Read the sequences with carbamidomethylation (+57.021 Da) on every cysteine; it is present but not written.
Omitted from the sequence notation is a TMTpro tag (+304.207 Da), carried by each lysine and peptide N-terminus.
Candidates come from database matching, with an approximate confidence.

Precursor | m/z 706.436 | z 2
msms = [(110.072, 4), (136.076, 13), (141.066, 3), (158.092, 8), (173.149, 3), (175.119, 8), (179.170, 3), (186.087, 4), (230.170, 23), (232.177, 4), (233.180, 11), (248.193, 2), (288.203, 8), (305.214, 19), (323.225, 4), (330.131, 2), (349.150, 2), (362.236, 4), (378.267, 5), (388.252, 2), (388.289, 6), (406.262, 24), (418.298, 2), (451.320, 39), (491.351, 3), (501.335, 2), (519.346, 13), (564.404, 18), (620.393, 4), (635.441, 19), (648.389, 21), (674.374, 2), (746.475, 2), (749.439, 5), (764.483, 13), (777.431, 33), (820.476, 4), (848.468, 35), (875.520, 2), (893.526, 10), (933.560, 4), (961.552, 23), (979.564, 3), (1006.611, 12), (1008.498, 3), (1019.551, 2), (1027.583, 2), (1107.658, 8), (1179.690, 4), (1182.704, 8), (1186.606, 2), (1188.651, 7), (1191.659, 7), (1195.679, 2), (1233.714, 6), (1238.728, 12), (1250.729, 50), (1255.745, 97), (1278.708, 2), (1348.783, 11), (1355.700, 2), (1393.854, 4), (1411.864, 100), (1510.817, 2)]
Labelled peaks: 451.32 = y(1), 564.40 = y(2), 635.44 = y(3), 764.48 = y(4), 893.53 = y(5), 1006.61 = y(6), 406.26 = b(1), 519.35 = b(2), 648.39 = b(3), 777.43 = b(4), 848.47 = b(5), 961.55 = b(6), 746.48 = y(4)-H2O, 875.52 = y(5)-H2O, 501.34 = b(2)-H2O, 378.27 = a(1), 491.35 = a(2), 620.39 = a(3), 749.44 = a(4), 820.48 = a(5), 933.56 = a(6), 1411.86 = precursor, 330.13 = int. EEA, 305.21 = tag ion
Candidate: TIEEALK (low, 55%) or TLEEALK (very low, 35%) or TIEEAIK (very low, 5%)

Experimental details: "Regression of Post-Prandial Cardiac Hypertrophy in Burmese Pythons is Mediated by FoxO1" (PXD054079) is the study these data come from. The sample was prepared from Python bivittatus. Experimental condition: material: heart ventricle tissue; mixed: pooled feeding timepoints (TMT multiplex). Proteins were proteolysed with trypsin. Acquisition was done on Q Exactive HF-X. Peaks come from MaxQuant's processed lists, in which most multiply charged fragments are given as 1+.